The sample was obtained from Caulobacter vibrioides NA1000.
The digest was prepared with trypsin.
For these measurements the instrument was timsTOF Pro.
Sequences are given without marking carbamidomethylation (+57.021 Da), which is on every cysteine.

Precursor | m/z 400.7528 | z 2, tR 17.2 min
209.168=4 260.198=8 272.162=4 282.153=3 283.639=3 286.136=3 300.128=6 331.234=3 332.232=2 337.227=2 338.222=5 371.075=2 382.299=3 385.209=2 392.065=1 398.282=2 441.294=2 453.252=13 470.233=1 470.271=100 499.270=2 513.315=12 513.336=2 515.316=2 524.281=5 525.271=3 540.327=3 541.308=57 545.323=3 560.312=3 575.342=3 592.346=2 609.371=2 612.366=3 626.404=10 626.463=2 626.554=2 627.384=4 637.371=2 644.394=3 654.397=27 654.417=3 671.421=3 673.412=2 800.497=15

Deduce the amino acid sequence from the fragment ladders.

The uncharged mass of the precursor at m/z 400.7528 (2+) is 799.491 Da.

y ladder, starting at 19.018 for water plus a proton, read from the C-terminus:
y2 260.198: +241.180 = perhaps K + L/I (order unknown)
y3 331.234: +71.036 = A
y5 545.323: +214.089 = perhaps D + V (order unknown)
y6 644.394: +99.071 = V
The whole peptide (MH+) lies 156.10 above the last y ion, matching R

From a start of one proton (1.007), the b ions read from the N-terminal end:
b(n) 470.271: +469.264 = a stretch that the mass alone does not identify
b(n) 541.308: +71.037 = A
b(n) 654.397: +113.089 = L/I
Going from the last b ion to the whole peptide (MH+ minus water): 128.09 = K

These steps get as far as RV[214.089 Da]ALK, leaving the gaps open. Any L could be I.

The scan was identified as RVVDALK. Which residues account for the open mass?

- VD: calculated 214.095, observed 214.089
Total: 799.492 Da calculated, 799.491 Da from the precursor.

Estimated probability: 90%
Interpreted peaks: 260.198 y2; 331.234 y3; 545.323 y5; 644.394 y6; 470.271 b4; 541.308 b5; 654.397 b6; 338.222 b3-NH3; 453.252 b4-NH3; 524.281 b5-NH3; 637.371 b6-NH3; 513.315 a5; 800.497 p; 385.209 internal VVDA